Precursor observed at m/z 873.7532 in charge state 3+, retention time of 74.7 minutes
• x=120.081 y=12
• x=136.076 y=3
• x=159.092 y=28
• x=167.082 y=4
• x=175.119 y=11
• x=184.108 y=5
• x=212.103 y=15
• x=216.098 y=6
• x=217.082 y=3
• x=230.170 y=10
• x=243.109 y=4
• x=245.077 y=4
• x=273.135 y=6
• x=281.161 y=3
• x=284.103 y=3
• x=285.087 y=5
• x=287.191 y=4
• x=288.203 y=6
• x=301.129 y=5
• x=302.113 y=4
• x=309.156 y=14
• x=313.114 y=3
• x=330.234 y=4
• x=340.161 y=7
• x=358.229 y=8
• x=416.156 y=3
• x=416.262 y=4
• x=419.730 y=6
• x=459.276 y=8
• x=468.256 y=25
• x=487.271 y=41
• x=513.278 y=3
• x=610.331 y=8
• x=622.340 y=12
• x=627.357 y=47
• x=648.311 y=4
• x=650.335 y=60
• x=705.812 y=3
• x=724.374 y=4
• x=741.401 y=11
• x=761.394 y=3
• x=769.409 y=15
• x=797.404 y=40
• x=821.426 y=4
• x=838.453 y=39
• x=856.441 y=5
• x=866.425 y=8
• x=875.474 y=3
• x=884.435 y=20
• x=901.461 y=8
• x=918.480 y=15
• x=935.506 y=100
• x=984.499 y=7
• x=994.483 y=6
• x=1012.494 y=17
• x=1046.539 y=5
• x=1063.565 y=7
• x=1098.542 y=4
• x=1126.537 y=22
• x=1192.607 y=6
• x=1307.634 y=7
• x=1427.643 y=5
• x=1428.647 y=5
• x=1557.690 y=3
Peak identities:
- 175.119: y1+ +R
- 288.203: y2+ +L
- 416.262: y3+ +Q
- 627.357: y5+ +PN
- 741.401: y6+ +N
- 838.453: y7+ +P
- 419.730: y7++
- 935.506: y8+ +P
- 468.256: y8++
- 1063.565: y9+ +Q
- 1192.607: y10+ +E
- 1307.634: y11+ +D
- 287.191: b1+ +(tmt)-G
- 358.229: b2+ +A
- 487.271: b3+ +E
- 650.335: b4+ +Y
- 797.404: b5+ +F
- 884.435: b6+ +S
- 1012.494: b7+ +Q
- 1126.537: b8+ +N
- 1427.643: b10+ +WD
- 513.278: y4-NH3+
- 610.331: y5-NH3+
- 724.374: y6-NH3+
- 821.426: y7-NH3+
- 918.480: y8-NH3+
- 1046.539: y9-NH3+
- 866.425: b6-H2O+
- 994.483: b7-H2O+
- 330.234: a2+
- 459.276: a3+
- 622.340: a4+
- 769.409: a5+
- 856.441: a6+
- 984.499: a7+
- 1098.542: a8+
- 184.108: int PN-CO
- 212.103: int PN
- 216.098: int SQ
- 217.082: int DE-CO
- 243.109: int QN
- 245.077: int DE
- 273.135: int NW-CO
- 301.129: int NW
- 302.113: int WD
- 309.156: int PPN
- 340.161: int PNQ
- 416.156: int NWD
- 648.311: int PPNPNQ
- 120.081: imm F
- 136.076: imm Y
- 159.092: imm W
- 230.170: intact tag
- 1428.647: b10+ iso1
Proposed sequence: (tmt)-GAEYFSQNWDEQPPNPNQLR
Probability: 99%
Other possibilities: nothing close
PTMs: a TMT 6/10/11-plex tag on the N-terminus
Formula: C113[13C]4H168N31[15N]O37
Calculated monoisotopic mass: 2618.2353 Da
Precursor mass error: +1.0 ppm
Bond coverage: 18 of 19
Source protein: Homogentisate 1,2-dioxygenase (Hgd, Q9VKJ0)
Location: 78-97
Protein's organism: Drosophila melanogaster
Order not shown by the fragments: P16-N17

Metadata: Taxon: Drosophila melanogaster. Conditions of this sample: run type: fraction series; strain: w1118; material: thorax (skeletal muscle), male; mixed conditions: age 1 week and 8 weeks; fraction: 12. The digesting enzyme was trypsin. MS/MS on Orbitrap Fusion, fragmentation by HCD.